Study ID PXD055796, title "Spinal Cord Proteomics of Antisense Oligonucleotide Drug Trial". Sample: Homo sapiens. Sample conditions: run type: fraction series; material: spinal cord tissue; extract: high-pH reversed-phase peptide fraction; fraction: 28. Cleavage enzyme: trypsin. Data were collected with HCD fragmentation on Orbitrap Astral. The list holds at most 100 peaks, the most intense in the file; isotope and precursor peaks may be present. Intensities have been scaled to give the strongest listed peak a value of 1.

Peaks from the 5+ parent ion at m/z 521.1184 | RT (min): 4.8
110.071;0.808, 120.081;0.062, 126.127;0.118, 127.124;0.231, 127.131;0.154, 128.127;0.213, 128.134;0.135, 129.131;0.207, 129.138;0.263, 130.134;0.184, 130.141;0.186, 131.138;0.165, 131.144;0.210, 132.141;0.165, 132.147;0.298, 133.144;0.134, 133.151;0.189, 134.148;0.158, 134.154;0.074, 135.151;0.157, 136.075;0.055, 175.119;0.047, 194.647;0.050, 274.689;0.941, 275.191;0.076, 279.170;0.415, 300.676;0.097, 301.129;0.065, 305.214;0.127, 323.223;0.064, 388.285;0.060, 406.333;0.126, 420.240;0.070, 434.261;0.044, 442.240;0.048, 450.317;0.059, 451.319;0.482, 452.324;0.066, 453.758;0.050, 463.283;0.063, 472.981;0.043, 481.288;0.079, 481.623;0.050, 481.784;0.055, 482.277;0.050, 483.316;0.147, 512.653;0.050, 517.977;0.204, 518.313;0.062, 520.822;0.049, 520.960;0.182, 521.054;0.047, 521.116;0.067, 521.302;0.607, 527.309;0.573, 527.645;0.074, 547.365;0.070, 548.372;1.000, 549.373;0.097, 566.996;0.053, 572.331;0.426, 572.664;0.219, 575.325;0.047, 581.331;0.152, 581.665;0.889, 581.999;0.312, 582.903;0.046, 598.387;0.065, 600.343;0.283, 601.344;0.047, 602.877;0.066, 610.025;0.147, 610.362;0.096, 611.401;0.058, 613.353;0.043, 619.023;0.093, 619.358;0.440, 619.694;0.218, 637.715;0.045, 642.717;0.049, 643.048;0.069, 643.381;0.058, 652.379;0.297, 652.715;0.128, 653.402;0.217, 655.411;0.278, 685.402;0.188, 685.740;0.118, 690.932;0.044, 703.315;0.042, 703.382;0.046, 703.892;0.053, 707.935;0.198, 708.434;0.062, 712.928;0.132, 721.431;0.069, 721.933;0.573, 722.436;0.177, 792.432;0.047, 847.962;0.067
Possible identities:
  [+304.2071]-DIK[+304.2071]PAATHHYLVVPK[+304.2071] (98%)
PTMs: a TMTpro tag on the N-terminus, a TMTpro tag on K3 and a TMTpro tag on K15
Matched intensity: 67%
Cleavages seen: 11 of 14
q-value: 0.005
Organism: Homo sapiens
Stretches of unproven order: I2-K3, P4-A6
Ions assigned:
ion	m/z
y1	451.319
y2	548.372
y2^2	274.689
b1	420.240
b3^2	483.316
b6^2	602.877
b7^2	653.402
b8^2	721.933
b9^3	527.309
b10^3	581.665
b11^3	619.358
b12^3	652.379
b13^3	685.402
b8-18^2	712.928
precursor^5	521.116
int. HY	301.129
imm H	110.071
imm Y	136.075
intact tag	305.214
reporter ion	126.127
reporter ion	127.124
reporter ion	127.131
reporter ion	128.127
reporter ion	128.134
reporter ion	129.131
reporter ion	129.138
reporter ion	130.134
reporter ion	130.141
reporter ion	131.138
reporter ion	131.144
reporter ion	132.141
reporter ion	132.147
reporter ion	133.144
reporter ion	133.151
reporter ion	134.148
reporter ion	134.154
reporter ion	135.151
y2^2+i	275.191
y1+i	452.324
b9^3+i	527.645
y2+i	549.373
b10^3+i	581.999
b11^3+i	619.694
b12^3+i	652.715
b13^3+i	685.740
b8^2+i	722.436